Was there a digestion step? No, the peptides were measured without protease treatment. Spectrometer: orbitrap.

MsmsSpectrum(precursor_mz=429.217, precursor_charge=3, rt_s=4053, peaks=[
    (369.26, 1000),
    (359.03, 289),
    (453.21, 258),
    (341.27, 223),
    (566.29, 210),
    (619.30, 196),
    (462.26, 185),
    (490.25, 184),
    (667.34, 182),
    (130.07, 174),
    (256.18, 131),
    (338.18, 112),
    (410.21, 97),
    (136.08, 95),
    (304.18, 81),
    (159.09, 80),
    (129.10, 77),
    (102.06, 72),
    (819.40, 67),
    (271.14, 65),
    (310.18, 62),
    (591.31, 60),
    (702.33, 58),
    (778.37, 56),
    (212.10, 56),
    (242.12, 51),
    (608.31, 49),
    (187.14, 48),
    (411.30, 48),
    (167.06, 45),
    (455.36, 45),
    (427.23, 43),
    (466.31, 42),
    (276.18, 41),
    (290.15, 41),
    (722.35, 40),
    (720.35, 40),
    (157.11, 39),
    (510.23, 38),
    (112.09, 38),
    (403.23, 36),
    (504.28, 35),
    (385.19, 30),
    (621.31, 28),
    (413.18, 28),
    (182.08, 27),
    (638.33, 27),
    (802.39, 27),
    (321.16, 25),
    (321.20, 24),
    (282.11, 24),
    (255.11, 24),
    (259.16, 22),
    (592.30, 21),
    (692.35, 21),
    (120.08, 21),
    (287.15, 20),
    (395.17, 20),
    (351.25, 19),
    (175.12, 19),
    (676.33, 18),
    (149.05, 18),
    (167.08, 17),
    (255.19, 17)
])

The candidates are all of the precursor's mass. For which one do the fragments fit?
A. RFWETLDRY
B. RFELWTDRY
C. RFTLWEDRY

The peptide is RFWETLDRY (A). Matched b and y ions stand at 9 for A, 4 for B and 4 for C.

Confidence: 99%
Peak annotations: 102.06 (Imm-E) | 112.09 (Imm-R-NH3) | 120.08 (Imm-F) | 136.08 (Imm-Y) | 159.09 (Imm-W) | 182.08 (y1) | 276.18 (a2) | 287.15 (b2-NH3) | 304.18 (b2) | 321.16 (y2-NH3) | 338.18 (y2) | 453.21 (y3) | 462.26 (a3) | 490.25 (b3) | 566.29 (y4) | 591.31 (a4) | 619.30 (b4) | 667.34 (y5) | 692.35 (a5) | 702.33 (b5-H2O) | 720.35 (b5) | 778.37 (y6-H2O)